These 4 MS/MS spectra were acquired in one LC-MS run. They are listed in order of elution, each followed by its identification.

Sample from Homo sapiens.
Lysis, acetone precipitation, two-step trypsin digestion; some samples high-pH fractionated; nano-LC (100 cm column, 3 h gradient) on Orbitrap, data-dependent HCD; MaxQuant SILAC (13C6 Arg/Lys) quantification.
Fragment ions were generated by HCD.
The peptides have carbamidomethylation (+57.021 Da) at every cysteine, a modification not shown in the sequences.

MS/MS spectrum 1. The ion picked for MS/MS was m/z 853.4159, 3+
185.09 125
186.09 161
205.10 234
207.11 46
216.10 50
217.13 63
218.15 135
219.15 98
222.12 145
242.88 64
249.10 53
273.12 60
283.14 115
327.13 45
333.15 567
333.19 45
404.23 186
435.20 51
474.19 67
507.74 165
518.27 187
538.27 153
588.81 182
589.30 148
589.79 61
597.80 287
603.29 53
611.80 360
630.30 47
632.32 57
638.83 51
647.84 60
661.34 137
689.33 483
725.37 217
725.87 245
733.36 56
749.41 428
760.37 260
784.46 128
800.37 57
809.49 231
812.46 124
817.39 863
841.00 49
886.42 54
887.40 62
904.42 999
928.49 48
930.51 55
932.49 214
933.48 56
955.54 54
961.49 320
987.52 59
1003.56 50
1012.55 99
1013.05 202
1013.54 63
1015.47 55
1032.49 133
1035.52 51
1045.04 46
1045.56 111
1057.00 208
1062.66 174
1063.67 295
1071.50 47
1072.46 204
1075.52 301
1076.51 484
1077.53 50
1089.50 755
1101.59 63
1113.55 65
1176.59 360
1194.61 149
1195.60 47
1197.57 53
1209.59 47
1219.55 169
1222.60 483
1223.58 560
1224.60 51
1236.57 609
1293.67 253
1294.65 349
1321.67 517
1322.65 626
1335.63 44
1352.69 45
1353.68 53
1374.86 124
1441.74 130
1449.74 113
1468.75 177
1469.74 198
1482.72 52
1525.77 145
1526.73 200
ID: FGQIFRPDNFVFGQSGAGNNWAK as its M+1 isotope 0.85; other 0.15
Stretches of unproven order: F1-G2, I4-R6, P7-D8, A22-K23
Peak assignments: 186.09: int(GQ), 205.10: b2, 216.10: int(QS), 218.15: y2, 273.12: int(GQS), 327.13: int(PDN), 333.15: b3, 404.23: y3, 474.19: int(PDNF), 507.74: y10-H2O++, 518.27: y4, 538.27: b9++, 603.29: b10-NH3++, 611.80: b10++, 632.32: y5, 661.34: b11++, 689.33: y6, 725.87: b12-H2O++, 733.36: y14-NH3++, 749.41: b6, 760.37: y7, 800.37: y8-NH3, 817.39: y8, 886.42: y9-H2O, 887.40: y9-NH3, 904.42: y9, 961.49: b8, 1015.47: y10-NH3, 1032.49: y10, 1071.50: y11-H2O, 1072.46: y11-NH3, 1075.52: b9, 1077.53: b20++, 1089.50: y11, 1197.57: b22-NH3++, 1219.55: y12-NH3, 1222.60: b10, 1236.57: y12, 1293.67: a11, 1321.67: b11, 1335.63: y13, 1468.75: b12, 1482.72: y14, 1525.77: b13

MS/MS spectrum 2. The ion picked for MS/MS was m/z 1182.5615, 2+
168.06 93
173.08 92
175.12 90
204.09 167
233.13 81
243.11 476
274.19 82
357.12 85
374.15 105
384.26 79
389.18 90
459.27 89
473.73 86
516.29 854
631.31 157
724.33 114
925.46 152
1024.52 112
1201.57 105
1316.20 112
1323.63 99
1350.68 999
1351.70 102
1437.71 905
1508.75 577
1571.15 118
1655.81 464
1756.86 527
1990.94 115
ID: NQMSFTFASPTQVFFN[Deamidated]GANVR 0.99
Error: +3.4 ppm; Stretches of unproven order: N1-Q2, S4-F5, P10-Q12, A18-N19
Peak assignments: 175.12: y1, 243.11: b2, 274.19: y2, 357.12: b3-NH3, 374.15: b3, 459.27: y4, 516.29: y5, 631.31: y6, 925.46: y8, 1024.52: y9, 1350.68: y12, 1437.71: y13, 1508.75: y14, 1655.81: y15, 1756.86: y16, 1990.94: y18

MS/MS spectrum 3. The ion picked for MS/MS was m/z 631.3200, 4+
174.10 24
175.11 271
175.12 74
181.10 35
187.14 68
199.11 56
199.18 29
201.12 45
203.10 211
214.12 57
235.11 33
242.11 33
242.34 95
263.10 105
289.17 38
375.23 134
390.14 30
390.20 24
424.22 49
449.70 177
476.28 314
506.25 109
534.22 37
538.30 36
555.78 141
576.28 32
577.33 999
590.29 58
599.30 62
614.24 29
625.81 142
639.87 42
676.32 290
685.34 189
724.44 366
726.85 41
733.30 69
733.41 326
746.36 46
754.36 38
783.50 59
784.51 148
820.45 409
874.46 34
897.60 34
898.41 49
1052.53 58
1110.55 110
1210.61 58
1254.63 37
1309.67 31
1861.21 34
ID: TTPTYGDLNHLVSATMSGVTTSLR 0.90
Error: +1.0 ppm; Stretches of unproven order: P3-L11, S13-A14, T15-M16, G18-V19, S22-L23
Peak assignments: 175.11: a2, 175.12: y1, 181.10: int(TP-H2O), 199.11: int(TP), 201.12: int(VT), 203.10: b2, 289.17: y5++, 375.23: y3, 476.28: y4, 534.22: int(PTYGD), 577.33: y5, 726.85: b14-H2O++, 733.41: y7, 820.45: y8, 1052.53: y10, 1210.61: y12, 1309.67: y13

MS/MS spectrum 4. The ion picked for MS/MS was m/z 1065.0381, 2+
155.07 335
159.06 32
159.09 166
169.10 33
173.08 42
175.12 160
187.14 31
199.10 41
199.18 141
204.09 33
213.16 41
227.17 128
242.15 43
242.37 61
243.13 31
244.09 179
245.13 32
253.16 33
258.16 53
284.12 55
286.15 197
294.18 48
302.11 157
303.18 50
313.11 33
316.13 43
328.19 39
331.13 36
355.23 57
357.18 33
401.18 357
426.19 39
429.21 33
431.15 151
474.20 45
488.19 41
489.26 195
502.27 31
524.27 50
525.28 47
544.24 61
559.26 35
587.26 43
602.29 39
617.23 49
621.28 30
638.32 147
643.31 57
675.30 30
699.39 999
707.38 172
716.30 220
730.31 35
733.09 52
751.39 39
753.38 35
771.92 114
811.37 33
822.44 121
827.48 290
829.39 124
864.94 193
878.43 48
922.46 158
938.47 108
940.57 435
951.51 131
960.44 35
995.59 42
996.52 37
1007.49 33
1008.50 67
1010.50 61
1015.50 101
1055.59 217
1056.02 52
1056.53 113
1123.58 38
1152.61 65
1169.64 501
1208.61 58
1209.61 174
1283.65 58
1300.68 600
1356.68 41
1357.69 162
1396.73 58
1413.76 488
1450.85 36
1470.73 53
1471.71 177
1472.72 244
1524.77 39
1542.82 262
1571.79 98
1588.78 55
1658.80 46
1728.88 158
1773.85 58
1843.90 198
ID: VWDWELMNDIKPIWQR 0.99
Error: +2.5 ppm; Stretches of unproven order: P12-I13
Peak assignments: 159.09: immonium W, 175.12: y1, 243.13: int(EL), 245.13: int(LM), 258.16: a2, 286.15: b2, 302.11: int(WD), 303.18: y2, 316.13: int(WE), 401.18: b3, 429.21: int(WEL), 431.15: int(DWE), 474.20: int(LMND), 488.19: int(WDW), 489.26: y3, 525.28: int(PIWQ), 544.24: int(DWEL), 559.26: a4, 587.26: b4, 617.23: int(WDWE), 699.39: y5, 707.38: y11++, 716.30: b5, 771.92: y12++, 811.37: b6-H2O, 827.48: y6, 829.39: b6, 864.94: y13++, 922.46: y14++, 940.57: y7, 1015.50: y15++, 1055.59: y8, 1056.02: p-H2O++, 1056.53: p-NH3++, 1152.61: y9-NH3, 1169.64: y9, 1283.65: y10-NH3, 1300.68: y10, 1396.73: y11-NH3, 1413.76: y11, 1524.77: y12-H2O, 1542.82: y12, 1728.88: y13, 1843.90: y14